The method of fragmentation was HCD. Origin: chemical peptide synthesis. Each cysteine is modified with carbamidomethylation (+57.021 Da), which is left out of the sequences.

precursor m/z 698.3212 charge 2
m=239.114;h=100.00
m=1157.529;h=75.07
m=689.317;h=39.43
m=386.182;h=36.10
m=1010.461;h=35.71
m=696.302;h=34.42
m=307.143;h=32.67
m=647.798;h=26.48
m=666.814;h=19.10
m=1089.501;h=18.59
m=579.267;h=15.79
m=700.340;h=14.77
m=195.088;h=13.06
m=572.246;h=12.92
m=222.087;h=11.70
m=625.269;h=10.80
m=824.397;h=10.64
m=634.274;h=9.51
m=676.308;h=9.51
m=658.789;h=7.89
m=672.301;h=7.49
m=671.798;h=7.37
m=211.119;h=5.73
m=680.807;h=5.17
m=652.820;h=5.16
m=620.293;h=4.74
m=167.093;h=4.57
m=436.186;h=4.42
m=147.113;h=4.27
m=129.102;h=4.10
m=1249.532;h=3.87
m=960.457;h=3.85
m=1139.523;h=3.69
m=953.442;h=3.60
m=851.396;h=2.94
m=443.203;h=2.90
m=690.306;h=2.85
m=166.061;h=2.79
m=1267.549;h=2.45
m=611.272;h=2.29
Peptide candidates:
1. THFGEKPYECK (99%)
Chemical formula: C62H90N16O19S | Calculated mass: 1394.6289 Da | Precursor mass error: -0.7 ppm | Intensity explained: 81% | Measured neutral mass: 1394.628 Da
Identified fragments:
m=239.114;h=100.00 <b2+>
m=1157.529;h=75.07 <y9+>
m=689.317;h=39.43 <parent-H2O++>
m=386.182;h=36.10 <b3+>
m=1010.461;h=35.71 <y8+>
m=696.302;h=34.42 <y5+>
m=307.143;h=32.67 <y2+>
m=647.798;h=26.48 <y10++>
m=666.814;h=19.10 <unknown>
m=1089.501;h=18.59 <b9+>
m=579.267;h=15.79 <y9++>
m=700.340;h=14.77 <b6+>
m=195.088;h=13.06 <unknown>
m=572.246;h=12.92 <b5+>
m=222.087;h=11.70 <unknown>
m=625.269;h=10.80 <b10++>
m=824.397;h=10.64 <y6+>
m=634.274;h=9.51 <unknown>
m=676.308;h=9.51 <unknown>
m=658.789;h=7.89 <unknown>
m=672.301;h=7.49 <unknown>
m=671.798;h=7.37 <unknown>
m=211.119;h=5.73 <a2+>
m=680.807;h=5.17 <unknown>
m=652.820;h=5.16 <unknown>
m=620.293;h=4.74 <unknown>
m=167.093;h=4.57 <unknown>
m=436.186;h=4.42 <y3+>
m=147.113;h=4.27 <y1+>
m=129.102;h=4.10 <y1-H2O+>
m=1249.532;h=3.87 <b10+>
m=960.457;h=3.85 <b8+>
m=1139.523;h=3.69 <y9-H2O+>
m=953.442;h=3.60 <y7+>
m=851.396;h=2.94 <unknown>
m=443.203;h=2.90 <b4+>
m=690.306;h=2.85 <unknown>
m=166.061;h=2.79 <unknown>
m=1267.549;h=2.45 <unknown>
m=611.272;h=2.29 <unknown>